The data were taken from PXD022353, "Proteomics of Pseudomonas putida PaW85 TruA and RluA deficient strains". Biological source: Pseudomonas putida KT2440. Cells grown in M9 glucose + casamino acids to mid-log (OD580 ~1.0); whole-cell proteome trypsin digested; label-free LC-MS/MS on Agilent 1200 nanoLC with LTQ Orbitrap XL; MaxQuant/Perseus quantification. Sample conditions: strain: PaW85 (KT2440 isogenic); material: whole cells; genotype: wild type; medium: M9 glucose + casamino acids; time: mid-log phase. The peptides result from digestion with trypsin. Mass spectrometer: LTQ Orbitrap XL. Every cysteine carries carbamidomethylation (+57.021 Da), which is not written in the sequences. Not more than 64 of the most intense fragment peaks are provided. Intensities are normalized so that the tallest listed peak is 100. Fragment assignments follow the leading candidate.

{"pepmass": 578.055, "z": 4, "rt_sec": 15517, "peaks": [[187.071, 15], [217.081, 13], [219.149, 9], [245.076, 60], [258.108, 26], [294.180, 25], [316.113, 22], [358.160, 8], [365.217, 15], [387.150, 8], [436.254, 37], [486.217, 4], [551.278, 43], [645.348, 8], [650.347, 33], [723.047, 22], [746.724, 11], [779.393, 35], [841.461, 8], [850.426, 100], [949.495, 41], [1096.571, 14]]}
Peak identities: 294.180: y2 +FK; 365.217: y3 +A; 436.254: y4 +A; 551.278: y5 +D; 650.347: y6 +V; 779.393: y7 +E; 850.426: y8 +A; 949.495: y9 +V; 1096.571: y10 +F; 841.461: y15^2; 723.047: y19^3; 746.724: y20^3 +A; 258.108: b3 +AAD; 387.150: b4 +E; 187.071: AD internal; 217.081: TD internal; 245.076: DE internal; 316.113: ADE internal; 358.160: DEI internal; 486.217: DEIQ internal
Best candidate: AADEIQKLTDKFVAEVDAAFK 99%
Theoretical neutral mass: 2308.1951 Da
Explained intensity: 97%
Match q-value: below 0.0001
From protein: Ribosome-recycling factor (frr, Q88MH7)
Observed mass: 2308.191 Da